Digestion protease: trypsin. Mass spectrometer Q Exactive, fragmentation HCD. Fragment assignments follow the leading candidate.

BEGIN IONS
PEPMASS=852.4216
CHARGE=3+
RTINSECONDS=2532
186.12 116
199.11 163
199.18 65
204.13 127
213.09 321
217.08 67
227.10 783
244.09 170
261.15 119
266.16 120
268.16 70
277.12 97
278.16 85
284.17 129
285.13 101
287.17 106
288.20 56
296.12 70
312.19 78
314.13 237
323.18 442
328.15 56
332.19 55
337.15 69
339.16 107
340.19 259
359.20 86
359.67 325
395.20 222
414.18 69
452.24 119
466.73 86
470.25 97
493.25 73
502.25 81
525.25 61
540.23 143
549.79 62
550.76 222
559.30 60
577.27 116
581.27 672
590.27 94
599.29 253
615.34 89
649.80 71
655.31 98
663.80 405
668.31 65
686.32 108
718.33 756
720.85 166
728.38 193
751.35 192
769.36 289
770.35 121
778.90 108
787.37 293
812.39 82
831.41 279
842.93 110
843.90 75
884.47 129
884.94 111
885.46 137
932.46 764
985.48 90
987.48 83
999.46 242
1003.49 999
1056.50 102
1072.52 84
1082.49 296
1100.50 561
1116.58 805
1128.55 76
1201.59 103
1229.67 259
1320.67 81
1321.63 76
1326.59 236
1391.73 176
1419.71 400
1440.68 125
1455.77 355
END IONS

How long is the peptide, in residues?
22 residues long.

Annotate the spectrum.
1003.49 = y9; 1116.58 = y10; 227.10 = PE internal; 932.46 = y8; 718.33 = y6; 581.27 = y5; 1100.50 = b9; 323.18 = b2; 663.80 = b11²⁺; 1455.77 = y13; 359.67 = y6²⁺; 213.09 = PD internal; 1082.49 = b9-H2O; 787.37 = b6; 769.36 = b6-H2O; 831.41 = y7; 340.19 = PEI internal; 1229.67 = y11; 599.29 = b4; 999.46 = b8; 314.13 = TPD internal; 1326.59 = b11; 395.20 = y3; 550.76 = b9²⁺; 728.38 = y13²⁺; 244.09 = GEG internal; 199.11 = TP internal; 540.23 = PDTPE internal; 770.35 = b6-NH3; 452.24 = b3-H2O; 186.12 = b1; 884.94 = y16²⁺; 686.32 = b5; 778.90 = y14²⁺; 285.13 = HF internal; 277.12 = FE internal; 470.25 = b3; 590.27 = b10-H2O²⁺; 985.48 = y9-H2O; 615.34 = y11²⁺; 466.73 = y8²⁺; 1072.52 = b19-NH3²⁺; 812.39 = b14²⁺; 502.25 = y9²⁺; 493.25 = y9-H2O²⁺; 296.12 = TPD-H2O internal; 414.18 = HFE internal; 217.08 = ES internal; 668.31 = b5-H2O; 549.79 = y10-H2O²⁺; 328.15 = TPE internal

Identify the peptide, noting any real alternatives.
(cam)-KHFESTPDTPEIIATIHGEGYR - very likely, 85%

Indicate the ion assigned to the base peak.
That peak, m/z 1003.49, is y9: the last 9 residues (ATIHGEGYR), charge 1+.

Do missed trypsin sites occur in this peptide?
1, located after K1.

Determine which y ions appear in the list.
y3, y5, y6, y7, y8, y9, y10, y11, y13, y14 and y16.